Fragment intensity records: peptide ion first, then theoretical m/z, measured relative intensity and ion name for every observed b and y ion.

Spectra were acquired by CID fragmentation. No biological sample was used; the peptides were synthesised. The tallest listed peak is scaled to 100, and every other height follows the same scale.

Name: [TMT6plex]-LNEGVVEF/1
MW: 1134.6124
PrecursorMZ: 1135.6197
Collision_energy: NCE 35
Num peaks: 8
343.254 3 b1
457.297 8 b2
586.340 22 b3
643.361 24 b4
742.430 63 b5
793.373 3 y7
841.498 65 b6
970.541 100 b7

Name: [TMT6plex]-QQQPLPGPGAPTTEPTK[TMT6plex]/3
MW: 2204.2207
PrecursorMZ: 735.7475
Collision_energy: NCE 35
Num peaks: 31
287.692 5 y3 2+
352.213 5 y4 2+
358.229 2 b1
376.276 11 y1
477.323 2 y2
486.287 2 b2
501.787 36 y7 2+
537.306 3 y8 2+
565.816 2 y9 2+
574.376 63 y3
614.346 26 b3
642.854 2 y11 2+
691.380 100 y12 2+
703.419 34 y4
711.399 3 b4
747.922 1 y13 2+
796.448 8 y14 2+
804.466 8 y5
824.483 100 b5
860.478 1 y15 2+
905.514 2 y6
921.536 2 b6
924.507 2 y16 2+
978.557 10 b7
1002.567 49 y7
1073.604 2 y8
1075.610 1 b8
1132.631 2 b9
1203.668 29 b10
1227.678 2 y10
1381.752 3 y12

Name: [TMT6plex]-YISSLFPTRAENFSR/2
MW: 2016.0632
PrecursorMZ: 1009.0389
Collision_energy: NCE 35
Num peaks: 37
393.234 37 b1
409.219 9 y3
490.749 4 y8 2+
506.318 40 b2
523.262 60 y4
539.275 4 y9 2+
593.350 19 b3
612.810 21 y10 2+
647.871 4 b9 2+
652.305 9 y5
669.352 12 y11 2+
680.382 28 b4
712.868 5 y12 2+
723.342 21 y6
747.911 28 b11 2+
756.384 7 y13 2+
793.466 63 b5
804.933 21 b12 2+
812.926 16 y14 2+
878.467 30 b13 2+
879.443 11 y7
921.983 67 b14 2+
940.534 79 b6
980.491 70 y8
1037.587 7 b7
1077.544 23 y9
1224.612 16 y10
1294.736 16 b9
1337.696 9 y11
1365.773 11 b10
1424.728 9 y12
1494.815 100 b11
1511.760 11 y13
1608.858 14 b12
1624.844 5 y14
1755.927 7 b13
1842.959 39 b14

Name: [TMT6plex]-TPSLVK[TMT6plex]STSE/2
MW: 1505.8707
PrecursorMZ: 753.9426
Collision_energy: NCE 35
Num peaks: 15
331.218 40 b1
515.303 5 b3
540.311 2 y8 2+
542.860 17 b6 2+
586.376 15 b7 2+
588.837 8 y9 2+
628.387 14 b4
636.900 15 b8 2+
680.416 25 b9 2+
727.455 11 b5
780.430 19 y5
879.498 12 y6
992.583 5 y7
1079.615 5 y8
1176.667 100 y9

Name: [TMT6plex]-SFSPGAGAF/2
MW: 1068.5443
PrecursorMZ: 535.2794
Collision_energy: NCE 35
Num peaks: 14
166.086 17 y1
237.123 6 y2
294.145 11 y3
317.202 6 b1
365.182 11 y4
422.203 6 y5
464.271 22 b2
519.256 100 y6
551.303 100 b3
606.288 6 y7
705.377 6 b5
776.414 33 b6
833.435 28 b7
904.473 44 b8

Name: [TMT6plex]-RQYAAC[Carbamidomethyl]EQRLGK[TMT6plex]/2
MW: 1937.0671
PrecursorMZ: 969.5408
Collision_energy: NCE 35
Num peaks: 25
376.276 7 y1
386.271 18 b1
433.297 7 y2
490.253 5 b6 2+
514.330 7 b2
546.381 11 y3
677.393 5 b3
696.854 14 b9 2+
702.482 2 y4
748.430 5 b4
776.909 7 y11 2+
781.907 23 b11 2+
819.467 9 b5
830.541 100 y5
959.584 7 y6
979.498 5 b6
1108.541 82 b7
1119.614 5 y7
1190.651 11 y8
1236.599 7 b8
1261.688 14 y9
1392.700 5 b9
1424.752 5 y10
1552.810 16 y11
1562.806 7 b11

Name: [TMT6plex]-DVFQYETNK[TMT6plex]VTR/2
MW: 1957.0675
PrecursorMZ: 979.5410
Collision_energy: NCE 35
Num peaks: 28
345.197 18 b1
375.235 2 y3
444.266 13 b2
474.295 1 y6 2+
591.334 13 b3
620.348 2 y8 2+
684.378 3 y9 2+
719.393 19 b4
732.493 5 y4
757.912 6 y10 2+
792.427 8 b9 2+
807.446 100 y11 2+
841.961 9 b10 2+
846.536 6 y5
882.456 11 b5
892.485 12 b11 2+
947.584 27 y6
1011.498 17 b6
1076.626 15 y7
1112.546 3 b7
1226.589 3 b8
1239.689 24 y8
1367.748 13 y9
1514.816 20 y10
1583.847 2 b9
1613.885 10 y11
1682.915 2 b10
1783.963 7 b11

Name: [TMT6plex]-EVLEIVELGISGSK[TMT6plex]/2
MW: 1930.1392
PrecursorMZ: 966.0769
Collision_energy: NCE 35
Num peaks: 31
359.213 21 b1
376.276 52 y1
458.281 33 b2
463.308 10 y2
510.300 2 y8 2+
520.329 36 y3
559.835 1 y9 2+
571.365 36 b3
607.361 62 y4
616.377 1 y10 2+
700.408 91 b4
720.445 20 y5
737.440 4 y12 2+
777.467 100 y6
786.974 4 y13 2+
813.492 80 b5
890.551 65 y7
912.560 89 b6
1019.593 77 y8
1041.603 75 b7
1118.662 74 y9
1154.687 54 b8
1211.708 34 b9
1231.746 38 y10
1324.792 19 b10
1360.788 20 y11
1411.825 9 b11
1468.846 2 b12
1473.873 18 y12
1555.878 7 b13
1572.941 10 y13